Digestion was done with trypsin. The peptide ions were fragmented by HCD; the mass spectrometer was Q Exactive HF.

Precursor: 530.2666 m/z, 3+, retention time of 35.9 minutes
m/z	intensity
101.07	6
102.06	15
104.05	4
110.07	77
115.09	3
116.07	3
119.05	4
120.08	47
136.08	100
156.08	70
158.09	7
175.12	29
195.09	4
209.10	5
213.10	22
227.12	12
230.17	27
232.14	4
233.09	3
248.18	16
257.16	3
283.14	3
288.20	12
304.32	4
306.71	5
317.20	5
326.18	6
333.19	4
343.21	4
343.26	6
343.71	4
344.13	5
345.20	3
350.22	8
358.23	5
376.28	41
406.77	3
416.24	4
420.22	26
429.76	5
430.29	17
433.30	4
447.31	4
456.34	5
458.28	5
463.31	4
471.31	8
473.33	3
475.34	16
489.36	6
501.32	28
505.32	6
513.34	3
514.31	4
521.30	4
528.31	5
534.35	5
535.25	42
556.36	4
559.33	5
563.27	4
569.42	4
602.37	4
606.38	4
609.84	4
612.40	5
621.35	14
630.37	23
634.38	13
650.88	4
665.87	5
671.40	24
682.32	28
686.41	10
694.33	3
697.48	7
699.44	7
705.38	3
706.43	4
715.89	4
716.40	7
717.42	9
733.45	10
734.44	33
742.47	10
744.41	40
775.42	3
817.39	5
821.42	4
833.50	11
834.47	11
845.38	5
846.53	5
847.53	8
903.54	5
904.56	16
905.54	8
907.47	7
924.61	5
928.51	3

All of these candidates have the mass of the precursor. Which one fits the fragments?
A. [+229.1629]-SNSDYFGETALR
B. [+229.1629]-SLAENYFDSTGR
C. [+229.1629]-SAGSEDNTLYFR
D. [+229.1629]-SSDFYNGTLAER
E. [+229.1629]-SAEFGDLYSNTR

Which one? B, [+229.1629]-SLAENYFDSTGR. Count the b and y ions that match: 3 for A, 13 for B, 2 for C, 2 for D and 2 for E.

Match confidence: 0.99
Explained peaks: imm(E) at 102.06; imm(F) at 120.08; imm(Y) at 136.08; y1-NH3 at 158.09; y1 at 175.12; intact tag at 230.17; y2 at 232.14; b1 at 317.20; y3 at 333.19; y4 at 420.22; b2 at 430.29; a3 at 473.33; b3 at 501.32; y5 at 535.25; b4 at 630.37; y6 at 682.32; b5 at 744.41; y7 at 845.38; b6 at 907.47